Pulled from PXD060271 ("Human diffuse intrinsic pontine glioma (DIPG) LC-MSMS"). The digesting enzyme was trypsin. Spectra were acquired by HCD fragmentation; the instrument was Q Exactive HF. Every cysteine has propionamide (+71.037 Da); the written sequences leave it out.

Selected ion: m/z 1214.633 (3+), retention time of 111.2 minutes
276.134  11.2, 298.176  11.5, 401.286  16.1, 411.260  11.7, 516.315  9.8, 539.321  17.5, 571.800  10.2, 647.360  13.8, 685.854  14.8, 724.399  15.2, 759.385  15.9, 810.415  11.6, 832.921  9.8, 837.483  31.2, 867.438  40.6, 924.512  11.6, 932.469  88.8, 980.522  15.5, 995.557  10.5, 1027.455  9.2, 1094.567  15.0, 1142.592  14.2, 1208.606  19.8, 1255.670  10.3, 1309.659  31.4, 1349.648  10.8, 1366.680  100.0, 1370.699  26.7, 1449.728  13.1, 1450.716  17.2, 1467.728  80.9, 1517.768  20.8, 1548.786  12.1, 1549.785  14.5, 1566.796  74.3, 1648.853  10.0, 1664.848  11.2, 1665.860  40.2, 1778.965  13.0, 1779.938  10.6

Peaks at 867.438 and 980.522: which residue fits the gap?
With a residue mass of 113.084, leucine or isoleucine (L/I) matches the gap of 113.084.

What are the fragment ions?
m/z 401.286: y3 +LLR
m/z 516.315: y4 +D
m/z 647.360: y5 +M
m/z 810.415: y6 +Y
m/z 867.438: y7 +G
m/z 980.522: y8 +L
m/z 1094.567: y9 +N
m/z 1208.606: y10 +N
m/z 1309.659: y11 +T
m/z 1366.680: y12 +G
m/z 1467.728: y13 +T
m/z 1566.796: y14 +V
m/z 1665.860: y15 +V
m/z 1778.965: y16 +L
m/z 298.176: b3 +SPL
m/z 411.260: b4 +L
m/z 539.321: b5 +Q
m/z 724.399: b8 +GGA
m/z 837.483: b9 +L
m/z 924.512: b10 +S
m/z 995.557: b11 +A
m/z 1142.592: b12 +M[+15.9949]
m/z 1255.670: b13 +L
m/z 1370.699: b14 +D
m/z 1517.768: b15 +F
m/z 1664.848: b16 +F
m/z 1349.648: y12-17
m/z 1449.728: y13-18
m/z 1450.716: y13-17
m/z 1548.786: y14-18
m/z 1549.785: y14-17
m/z 1648.853: y15-17
m/z 276.134: int. FQ

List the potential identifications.
SPLLQGGALSAM[+15.9949]LDFFQALVVTGTNNLGYMDLLR (0.98)

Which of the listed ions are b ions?
b3, b4, b5, b8, b9, b10, b11, b12, b13, b14, b15 and b16.

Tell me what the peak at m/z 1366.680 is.
m/z: 1366.680 | Ion: y12 | Description: the last 12 residues (GTNNLGYMDLLR), charge 1+

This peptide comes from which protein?
Cullin-associated NEDD8-dissociated protein 1 (CAND1, Q86VP6), residues 744 to 777.